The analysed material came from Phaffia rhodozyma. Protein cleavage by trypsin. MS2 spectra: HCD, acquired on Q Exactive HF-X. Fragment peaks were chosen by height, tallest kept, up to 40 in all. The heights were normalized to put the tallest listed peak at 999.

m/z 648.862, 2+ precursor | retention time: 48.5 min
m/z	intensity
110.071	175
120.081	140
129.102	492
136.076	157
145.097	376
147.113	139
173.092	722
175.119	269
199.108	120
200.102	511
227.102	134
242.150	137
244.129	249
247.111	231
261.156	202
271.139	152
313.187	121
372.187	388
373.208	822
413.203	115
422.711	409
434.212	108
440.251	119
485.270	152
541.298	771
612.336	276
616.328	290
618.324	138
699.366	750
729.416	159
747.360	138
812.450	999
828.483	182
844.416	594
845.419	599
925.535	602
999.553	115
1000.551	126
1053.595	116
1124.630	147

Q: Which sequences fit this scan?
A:
1) TAAQILSAPAPEK (confident)

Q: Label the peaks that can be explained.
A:
- y(8), 812.450
- y(3), 373.208
- y(5), 541.298
- y(7), 699.366
- b(2), 173.092
- y(9), 925.535
- internal AQ, 200.102
- y(1)-18, 129.102
- b(4), 372.187
- a(2), 145.097
- y(6), 612.336
- b(3), 244.129
- internal AAQ, 271.139
- b(5), 485.270
- y(11), 1124.630
- y(1), 147.113
- internal QI, 242.150
- internal PE, 227.102
- internal AQI, 313.187
- internal PE-28, 199.108
- y(10), 1053.595
Probable co-eluting peptide: TKVDQLVASGVPEDEAKR, charge 3, m/z 648.01; its peaks: y(1) 175.119, y(5) 618.324, y(6) 747.360, y(7) 844.416, b(10) 999.553